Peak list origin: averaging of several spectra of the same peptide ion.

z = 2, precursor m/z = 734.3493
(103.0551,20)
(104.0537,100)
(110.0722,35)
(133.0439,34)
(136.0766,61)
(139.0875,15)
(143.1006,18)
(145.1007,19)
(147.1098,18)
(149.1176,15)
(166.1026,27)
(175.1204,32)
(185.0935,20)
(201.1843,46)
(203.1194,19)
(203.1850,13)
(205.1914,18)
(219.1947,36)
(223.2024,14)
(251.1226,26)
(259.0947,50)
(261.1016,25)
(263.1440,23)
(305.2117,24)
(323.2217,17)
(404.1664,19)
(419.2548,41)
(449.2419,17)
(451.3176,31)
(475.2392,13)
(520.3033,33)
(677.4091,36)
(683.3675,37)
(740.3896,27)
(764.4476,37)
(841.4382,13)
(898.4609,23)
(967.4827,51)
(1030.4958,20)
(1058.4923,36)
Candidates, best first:
1. [+304.2054]-NTYGTGC[+57.0215]FML [99%]
Chemical formula: C57[13C]7H98N15[15N]O19S2
Share of listed intensity explained: 41%
From protein: Glycerol kinase (glpK, P0A6F3)
Location: 264-273
Stretches of unproven order: M9-L10
Fragment assignments: 104.0537 immonium M, 133.0439 immonium C(cam), 136.0766 immonium Y, 263.1440 y2, 305.2117 cleaved tag, 419.2548 b1, 520.3033 b2, 683.3675 b3, 740.3896 b4, 841.4382 b5, 898.4609 b6, 1030.4958 a7, 1058.4923 b7

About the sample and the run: Sample from Escherichia coli. Dissociation method: HCD.